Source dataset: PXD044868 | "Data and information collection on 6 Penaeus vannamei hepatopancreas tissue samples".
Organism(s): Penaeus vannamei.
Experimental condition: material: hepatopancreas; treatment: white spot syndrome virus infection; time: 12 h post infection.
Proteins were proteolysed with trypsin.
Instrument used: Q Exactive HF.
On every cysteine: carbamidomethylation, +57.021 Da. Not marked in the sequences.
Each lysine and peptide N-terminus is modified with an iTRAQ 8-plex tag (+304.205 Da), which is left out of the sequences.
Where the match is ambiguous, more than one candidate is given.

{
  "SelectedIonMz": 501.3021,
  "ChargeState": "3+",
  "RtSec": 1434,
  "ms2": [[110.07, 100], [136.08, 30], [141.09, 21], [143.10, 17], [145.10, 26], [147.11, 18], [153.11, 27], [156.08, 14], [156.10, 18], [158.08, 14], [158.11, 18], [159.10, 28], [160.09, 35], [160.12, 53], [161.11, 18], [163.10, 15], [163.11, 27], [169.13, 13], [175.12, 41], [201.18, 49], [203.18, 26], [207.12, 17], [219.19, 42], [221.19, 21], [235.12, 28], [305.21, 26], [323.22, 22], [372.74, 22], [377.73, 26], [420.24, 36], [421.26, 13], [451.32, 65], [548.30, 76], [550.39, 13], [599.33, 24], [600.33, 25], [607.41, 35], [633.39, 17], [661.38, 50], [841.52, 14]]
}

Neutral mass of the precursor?
In daltons, 1500.884, from (m/z − 1.00728) × 3.

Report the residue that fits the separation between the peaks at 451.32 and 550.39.
The two peaks differ by 99.07; this matches valine (V), residue mass 99.07.

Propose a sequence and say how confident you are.
DQIPHGVK
Match confidence: 99%

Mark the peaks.
ion	m/z
y1	451.32
y2	550.39
y3	607.41
y4^2+	372.74
y5	841.52
y5^2+	421.26
b1	420.24
b2	548.30
b3	661.38
a3	633.39
Imm-H	110.07
cleaved tag	305.21

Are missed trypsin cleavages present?
None present.

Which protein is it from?
FMP27/BLTP2/Hobbit GFWDK motif-containing RBG unit domain-containing protein (C7M84_005826, A0A3R7P532), residues 1541 to 1548.

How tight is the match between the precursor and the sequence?
Since the calculated m/z is 501.3031, the error works out to -1.9 ppm.